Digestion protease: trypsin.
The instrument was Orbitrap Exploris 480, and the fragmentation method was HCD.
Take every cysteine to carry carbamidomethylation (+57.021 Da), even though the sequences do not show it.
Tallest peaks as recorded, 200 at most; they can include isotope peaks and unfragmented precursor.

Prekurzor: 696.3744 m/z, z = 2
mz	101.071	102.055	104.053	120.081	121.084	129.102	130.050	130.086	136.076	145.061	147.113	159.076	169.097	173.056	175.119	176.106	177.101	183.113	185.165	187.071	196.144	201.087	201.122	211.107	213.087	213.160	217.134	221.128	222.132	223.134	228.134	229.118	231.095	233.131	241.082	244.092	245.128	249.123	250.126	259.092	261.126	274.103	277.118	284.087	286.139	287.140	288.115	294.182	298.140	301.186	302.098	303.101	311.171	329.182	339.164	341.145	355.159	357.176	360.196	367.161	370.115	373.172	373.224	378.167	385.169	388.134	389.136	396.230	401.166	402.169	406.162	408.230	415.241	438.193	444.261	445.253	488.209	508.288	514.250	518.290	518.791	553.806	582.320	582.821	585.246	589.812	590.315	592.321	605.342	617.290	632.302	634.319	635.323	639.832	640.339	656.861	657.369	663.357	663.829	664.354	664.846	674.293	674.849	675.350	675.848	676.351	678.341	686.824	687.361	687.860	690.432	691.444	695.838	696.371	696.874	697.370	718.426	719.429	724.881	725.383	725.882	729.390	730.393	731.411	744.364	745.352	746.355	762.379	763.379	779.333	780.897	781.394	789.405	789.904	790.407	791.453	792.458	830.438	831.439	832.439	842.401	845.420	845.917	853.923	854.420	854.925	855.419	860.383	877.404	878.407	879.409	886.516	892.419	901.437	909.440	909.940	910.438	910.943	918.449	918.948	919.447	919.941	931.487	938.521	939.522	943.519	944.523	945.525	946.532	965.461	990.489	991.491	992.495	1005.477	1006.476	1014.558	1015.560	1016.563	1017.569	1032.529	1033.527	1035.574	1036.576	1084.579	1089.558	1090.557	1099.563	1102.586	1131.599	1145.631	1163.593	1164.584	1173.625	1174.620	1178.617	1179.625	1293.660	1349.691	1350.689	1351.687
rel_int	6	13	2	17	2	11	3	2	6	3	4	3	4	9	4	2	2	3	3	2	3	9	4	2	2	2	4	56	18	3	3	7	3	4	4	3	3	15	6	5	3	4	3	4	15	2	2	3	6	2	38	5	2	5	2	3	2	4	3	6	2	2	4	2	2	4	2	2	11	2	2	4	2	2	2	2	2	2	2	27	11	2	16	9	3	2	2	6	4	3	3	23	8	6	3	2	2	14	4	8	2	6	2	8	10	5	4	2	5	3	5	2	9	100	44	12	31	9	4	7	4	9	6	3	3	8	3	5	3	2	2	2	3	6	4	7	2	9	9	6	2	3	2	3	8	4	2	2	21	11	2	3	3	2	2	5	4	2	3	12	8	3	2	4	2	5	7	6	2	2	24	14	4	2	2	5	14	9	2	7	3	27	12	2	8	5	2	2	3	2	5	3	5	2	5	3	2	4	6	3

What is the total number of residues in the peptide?
The peptide is 13 residues long.

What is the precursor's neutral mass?
1390.734 Da; that is (m/z − 1.00728) times 2.

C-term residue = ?
Arginine, i.e. R.

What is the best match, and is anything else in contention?
LDGAPFKAFAAQR, probability 0.99

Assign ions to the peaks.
{"175.12": "y1 +R", "445.25": "y4 +AAQ", "592.32": "y5 +F", "663.36": "y6 +A", "791.45": "y7 +K", "396.23": "y7²⁺", "938.52": "y8 +F", "1035.57": "y9 +P", "518.29": "y9²⁺", "553.81": "y10²⁺ +A", "582.32": "y11²⁺ +G", "639.83": "y12²⁺ +D", "229.12": "b2 +LD", "286.14": "b3 +G", "357.18": "b4 +A", "729.39": "b7 +PFK", "211.11": "b2-H2O", "339.16": "b4-H2O", "201.12": "a2", "329.18": "a4", "696.37": "prec²⁺", "244.09": "int DGA", "341.15": "int DGAP", "373.22": "int PFK", "444.26": "int APFK", "101.07": "immonium Q", "120.08": "immonium F", "121.08": "immonium F isotope", "287.14": "b3 isotope", "518.79": "y9²⁺ isotope", "582.82": "y11²⁺ isotope", "640.34": "y12²⁺ isotope", "664.35": "y6 isotope", "696.87": "prec²⁺ isotope", "697.37": "prec²⁺ 2nd isotope", "730.39": "b7 isotope", "792.46": "y7 isotope", "939.52": "y8 isotope", "1036.58": "y9 isotope"}
Likely interfering peptide: DGEVLDQPENFK, charge 2, m/z 695.82; its peaks: y1 147.11, b2 173.06, y2 294.18, b3 302.10, b4 401.17, b5 514.25, y5 634.32, y6 762.38, y7 877.40, y8 990.49, y9 1089.56